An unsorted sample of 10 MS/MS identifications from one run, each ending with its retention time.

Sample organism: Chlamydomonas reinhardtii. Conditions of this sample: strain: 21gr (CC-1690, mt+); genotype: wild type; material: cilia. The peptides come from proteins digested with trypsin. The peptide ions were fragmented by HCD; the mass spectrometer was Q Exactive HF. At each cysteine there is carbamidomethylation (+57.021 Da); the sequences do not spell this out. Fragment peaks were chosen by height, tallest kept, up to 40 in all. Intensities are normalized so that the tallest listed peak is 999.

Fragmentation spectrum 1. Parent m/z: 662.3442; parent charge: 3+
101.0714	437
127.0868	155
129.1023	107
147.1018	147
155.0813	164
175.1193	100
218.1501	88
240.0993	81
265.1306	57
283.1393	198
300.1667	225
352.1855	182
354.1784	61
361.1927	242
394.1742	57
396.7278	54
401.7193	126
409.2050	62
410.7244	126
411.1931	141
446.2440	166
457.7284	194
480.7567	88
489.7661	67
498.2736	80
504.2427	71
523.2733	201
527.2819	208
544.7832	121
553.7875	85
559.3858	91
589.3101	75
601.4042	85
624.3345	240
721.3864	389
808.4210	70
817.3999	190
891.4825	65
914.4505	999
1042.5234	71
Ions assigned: 101.07: Q immonium; 129.10: y1-H2O; 218.15: y2; 352.19: b6-H2O 2+; 361.19: b6 2+; 401.72: b7-H2O 2+; 410.72: b7 2+; 446.24: b8 2+; 480.76: b9-H2O 2+; 489.77: b9 2+; 504.24: internal PPPPD; 523.27: b4; 527.28: y5; 544.78: b10-H2O 2+; 553.79: b10 2+; 589.31: b11 2+; 624.33: y6; 721.39: b6; 808.42: y8; 891.48: b8
Top hit: RTHQPTVASQASPPPPDAK (0.99)
RT: 10.1 min

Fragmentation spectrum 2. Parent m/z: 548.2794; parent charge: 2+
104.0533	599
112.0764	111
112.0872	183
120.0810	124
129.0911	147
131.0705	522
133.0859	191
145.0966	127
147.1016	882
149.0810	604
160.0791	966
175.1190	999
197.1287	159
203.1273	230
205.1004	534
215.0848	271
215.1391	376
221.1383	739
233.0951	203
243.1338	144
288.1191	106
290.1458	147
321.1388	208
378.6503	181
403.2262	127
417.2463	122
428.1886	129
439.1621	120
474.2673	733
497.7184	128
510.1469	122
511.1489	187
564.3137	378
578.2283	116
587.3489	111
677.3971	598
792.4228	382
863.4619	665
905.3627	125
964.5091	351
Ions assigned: 104.05: M immonium; 112.09: R-NH3 immonium; 120.08: F immonium; 175.12: y1; 205.10: a2; 215.08: b2-H2O; 233.10: b2; 288.12: internal TAD; 417.25: y3; 564.31: y4; 677.40: y5; 792.42: y6; 863.46: y7; 964.51: y8
Top hit: MTADLFIER (0.99)
RT: 88.4 min

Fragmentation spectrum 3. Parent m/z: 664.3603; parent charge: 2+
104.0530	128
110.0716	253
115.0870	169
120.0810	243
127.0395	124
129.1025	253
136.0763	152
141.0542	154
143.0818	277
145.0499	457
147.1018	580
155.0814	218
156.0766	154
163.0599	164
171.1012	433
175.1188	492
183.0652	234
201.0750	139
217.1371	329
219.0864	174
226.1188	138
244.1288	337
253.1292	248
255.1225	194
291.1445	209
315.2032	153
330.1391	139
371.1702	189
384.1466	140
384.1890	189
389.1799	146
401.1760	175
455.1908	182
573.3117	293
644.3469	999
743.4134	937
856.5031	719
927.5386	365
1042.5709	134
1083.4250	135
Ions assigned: 115.09: a2; 143.08: b2; 175.12: y1; 330.14: internal AGSN; 384.15: b5-NH3; 401.18: b5; 455.19: b6-NH3; 573.31: y5; 644.35: y6; 743.41: y7; 856.50: y8; 927.54: y9
Top hit: AAGSNALVAAQQAR (0.99)
RT: 23.4 min

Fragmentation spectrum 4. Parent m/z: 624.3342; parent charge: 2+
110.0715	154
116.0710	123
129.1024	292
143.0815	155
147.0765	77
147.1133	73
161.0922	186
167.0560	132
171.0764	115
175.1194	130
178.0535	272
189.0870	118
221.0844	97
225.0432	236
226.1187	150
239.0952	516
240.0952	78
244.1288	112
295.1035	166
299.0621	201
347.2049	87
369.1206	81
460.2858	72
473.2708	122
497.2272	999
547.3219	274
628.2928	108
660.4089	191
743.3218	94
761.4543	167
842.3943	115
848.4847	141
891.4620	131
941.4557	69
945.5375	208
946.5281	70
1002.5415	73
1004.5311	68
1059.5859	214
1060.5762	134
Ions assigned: 161.09: a2; 171.08: b2-H2O; 175.12: y1; 189.09: b2; 347.20: y3; 460.29: y4; 473.27: y9 2+; 547.32: y5; 660.41: y6; 761.45: y7; 848.48: y8; 945.54: y9; 1059.59: y11
Top hit: STGGPSTLSLTAR (0.99)
RT: 42.6 min

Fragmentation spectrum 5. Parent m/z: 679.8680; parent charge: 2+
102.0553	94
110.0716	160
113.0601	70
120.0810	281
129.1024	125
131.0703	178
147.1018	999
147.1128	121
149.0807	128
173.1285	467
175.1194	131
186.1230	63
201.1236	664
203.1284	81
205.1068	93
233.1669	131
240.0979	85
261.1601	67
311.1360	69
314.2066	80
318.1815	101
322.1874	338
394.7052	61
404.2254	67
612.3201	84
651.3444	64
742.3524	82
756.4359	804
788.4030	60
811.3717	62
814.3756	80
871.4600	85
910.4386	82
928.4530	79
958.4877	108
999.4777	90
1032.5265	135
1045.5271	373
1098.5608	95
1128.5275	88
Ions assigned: 173.13: a2; 175.12: y1; 201.12: b2; 314.21: b3; 404.23: y4; 756.44: y8; 871.46: y9; 958.49: y10; 1045.53: y11
Top hit: SLISSDPAAIGATR (0.99)
RT: 77.8 min

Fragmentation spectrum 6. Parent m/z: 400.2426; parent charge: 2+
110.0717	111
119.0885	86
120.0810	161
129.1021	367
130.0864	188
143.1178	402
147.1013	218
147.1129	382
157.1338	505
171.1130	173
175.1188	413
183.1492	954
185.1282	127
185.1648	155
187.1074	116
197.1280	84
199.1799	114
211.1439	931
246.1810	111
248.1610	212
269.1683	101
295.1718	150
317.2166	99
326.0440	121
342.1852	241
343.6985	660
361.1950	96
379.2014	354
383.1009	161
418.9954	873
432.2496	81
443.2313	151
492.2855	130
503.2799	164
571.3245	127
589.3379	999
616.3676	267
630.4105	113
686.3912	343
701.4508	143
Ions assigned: 129.10: y1-H2O; 130.09: y1-NH3; 147.11: y1; 183.15: a2; 211.14: b2; 248.16: y2; 295.17: y5 2+; 342.19: internal PLM; 343.70: y6 2+; 379.20: y3; 443.23: internal PLMT; 492.29: y4; 571.32: y5-H2O; 589.34: y5; 686.39: y6
Top hit: LPPLMTK (0.99)
RT: 42.3 min

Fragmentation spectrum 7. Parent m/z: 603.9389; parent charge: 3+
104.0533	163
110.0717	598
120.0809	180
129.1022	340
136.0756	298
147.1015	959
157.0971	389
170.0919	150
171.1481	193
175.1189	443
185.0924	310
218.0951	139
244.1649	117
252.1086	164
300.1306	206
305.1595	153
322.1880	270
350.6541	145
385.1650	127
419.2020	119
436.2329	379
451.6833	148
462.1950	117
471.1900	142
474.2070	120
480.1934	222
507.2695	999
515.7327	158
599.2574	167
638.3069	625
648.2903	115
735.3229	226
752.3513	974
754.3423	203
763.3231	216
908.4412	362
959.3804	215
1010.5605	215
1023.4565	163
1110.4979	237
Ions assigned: 104.05: M immonium; 110.07: H immonium; 120.08: F immonium; 136.08: Y immonium; 157.10: a2; 175.12: y1; 185.09: b2; 252.11: internal NH; 300.13: b5 2+; 305.16: y2-NH3; 322.19: y2; 350.65: b6 2+; 385.17: b7-H2O 2+; 419.20: y3-NH3; 436.23: y3; 451.68: b8 2+; 462.20: b4; 471.19: b9-H2O 2+; 480.19: b9 2+; 507.27: y4; 599.26: b5; 638.31: y5; 735.32: y6-NH3; 752.35: y6; 908.44: y8; 959.38: b9; 1023.46: y9; 1110.50: y10
Top hit: PSYNHTSN[Deamidated]GVNMANFR (0.99)
RT: 51.9 min

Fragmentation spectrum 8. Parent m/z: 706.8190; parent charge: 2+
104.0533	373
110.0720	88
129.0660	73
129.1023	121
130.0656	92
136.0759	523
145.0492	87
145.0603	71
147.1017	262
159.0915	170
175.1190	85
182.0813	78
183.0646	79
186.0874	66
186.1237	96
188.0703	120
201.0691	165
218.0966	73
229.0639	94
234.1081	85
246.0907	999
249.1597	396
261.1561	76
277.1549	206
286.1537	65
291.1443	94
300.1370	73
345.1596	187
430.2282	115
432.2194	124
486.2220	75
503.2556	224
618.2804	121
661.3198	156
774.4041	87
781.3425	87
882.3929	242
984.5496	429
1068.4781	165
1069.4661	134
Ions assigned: 104.05: M immonium; 129.07: internal AG; 129.10: y1-H2O; 136.08: Y immonium; 159.09: W immonium; 218.10: a2; 229.06: b2-NH3; 246.09: b2; 261.16: y2; 286.15: internal VW; 345.16: b3; 432.22: y4; 486.22: y5-NH3; 503.26: y5; 618.28: y6; 781.34: y7; 882.39: y8; 1068.48: y9
Top hit: MNVWTYDAGNNK (0.99)
RT: 64.1 min

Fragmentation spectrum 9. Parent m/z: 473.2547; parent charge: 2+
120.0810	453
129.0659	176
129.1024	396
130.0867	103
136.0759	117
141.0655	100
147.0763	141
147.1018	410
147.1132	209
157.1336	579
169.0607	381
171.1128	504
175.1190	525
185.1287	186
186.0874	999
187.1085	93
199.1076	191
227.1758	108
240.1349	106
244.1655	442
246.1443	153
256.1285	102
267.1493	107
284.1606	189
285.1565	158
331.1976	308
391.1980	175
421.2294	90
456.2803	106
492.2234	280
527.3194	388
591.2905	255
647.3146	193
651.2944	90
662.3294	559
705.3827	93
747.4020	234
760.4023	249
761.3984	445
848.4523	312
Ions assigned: 129.10: y1-H2O; 130.09: y1-NH3; 136.08: Y immonium; 147.11: y1; 171.11: a2; 199.11: b2; 244.17: y2; 256.13: b3; 284.16: internal PVS; 331.20: y3; 527.32: y5; 747.40: y7; 848.45: y8
Top hit: PTGYPVSPK (0.99)
RT: 14.0 min

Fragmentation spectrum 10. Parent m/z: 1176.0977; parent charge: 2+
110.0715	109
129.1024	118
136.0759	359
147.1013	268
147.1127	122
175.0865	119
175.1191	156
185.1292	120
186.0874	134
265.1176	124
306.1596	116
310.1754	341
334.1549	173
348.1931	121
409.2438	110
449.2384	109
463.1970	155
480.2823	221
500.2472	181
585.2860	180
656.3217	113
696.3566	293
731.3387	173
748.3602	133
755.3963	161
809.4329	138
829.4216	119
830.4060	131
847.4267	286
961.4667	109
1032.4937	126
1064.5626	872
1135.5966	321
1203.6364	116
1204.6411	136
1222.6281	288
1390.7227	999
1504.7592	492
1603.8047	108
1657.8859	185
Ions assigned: 129.10: y1-H2O; 136.08: Y immonium; 147.11: y1; 185.13: b2; 186.09: internal GQ; 265.12: internal YT; 310.18: y2; 348.19: b3; 409.24: y3; 449.24: b4; 480.28: y4; 585.29: internal PSAITD; 696.36: y6; 731.34: b7-NH3; 748.36: b7; 809.43: y7; 829.42: b8-H2O; 830.41: b8-NH3; 847.43: b8; 961.47: b9; 1064.56: y10; 1135.60: y11; 1222.63: y12; 1390.72: y14; 1504.76: y15; 1603.80: y16
Top hit: ALYTGQNVNPASAPSAITDAVYK (0.99)
RT: 111.3 min